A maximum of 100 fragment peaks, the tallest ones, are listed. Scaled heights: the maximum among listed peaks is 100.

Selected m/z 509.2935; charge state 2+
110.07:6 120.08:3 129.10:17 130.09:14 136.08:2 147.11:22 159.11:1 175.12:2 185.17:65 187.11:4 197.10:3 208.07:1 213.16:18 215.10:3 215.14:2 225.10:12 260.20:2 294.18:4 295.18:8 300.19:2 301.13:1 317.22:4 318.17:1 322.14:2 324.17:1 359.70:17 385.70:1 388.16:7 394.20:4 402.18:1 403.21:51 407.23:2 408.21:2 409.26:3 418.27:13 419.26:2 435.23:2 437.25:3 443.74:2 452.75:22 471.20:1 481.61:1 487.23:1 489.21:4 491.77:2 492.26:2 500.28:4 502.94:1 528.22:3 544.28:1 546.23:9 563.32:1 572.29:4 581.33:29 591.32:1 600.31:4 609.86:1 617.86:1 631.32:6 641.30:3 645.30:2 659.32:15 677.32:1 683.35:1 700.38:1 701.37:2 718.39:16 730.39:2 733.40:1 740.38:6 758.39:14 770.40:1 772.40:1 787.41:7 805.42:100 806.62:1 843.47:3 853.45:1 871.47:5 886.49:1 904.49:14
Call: LVSHYTGIK, probability 99%
PTMs: none
Calculated mass: 1016.5655 Da
Intensity explained: 84%
Cleavages seen: 8 of 8
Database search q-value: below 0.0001
From protein: 2-isopropylmalate synthase (leuA, Q6LYC8)
Residues: 280-288
Species: Methanococcus maripaludis
Neutral mass: 1016.572 Da
Ion assignments:
ion	m/z
immonium H	110.07
y1-H2O	129.10
y1-NH3	130.09
immonium Y	136.08
y1	147.11
VS-CO internal	159.11
a2	185.17
VS internal	187.11
SH-CO internal	197.10
b2	213.16
SH internal	225.10
y2	260.20
b3	300.19
HY internal	301.13
y3	317.22
YTG internal	322.14
VSH internal	324.17
y6 2+	359.70
SHY internal	388.16
HYT internal	402.18
y7 2+	403.21
y4	418.27
YTGI internal	435.23
b4	437.25
y8-H2O 2+	443.74
y8 2+	452.75
SHYT internal	489.21
precursor-H2O 2+	500.28
y5-H2O	563.32
y5	581.33
b5	600.31
b6-H2O	683.35
y6-H2O	700.38
b6	701.37
y6	718.39
a7	730.39
b7-H2O	740.38
b7	758.39
y7-H2O	787.41
y7	805.42
a8	843.47
b8-H2O	853.45
b8	871.47
y8-H2O	886.49
y8	904.49

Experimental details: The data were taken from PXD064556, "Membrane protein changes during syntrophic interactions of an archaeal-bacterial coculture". The study covers Nitratidesulfovibrio vulgaris str. Hildenborough and Methanococcus maripaludis S2. Protease: trypsin. Instrument = Orbitrap Exploris 480; fragmentation = HCD.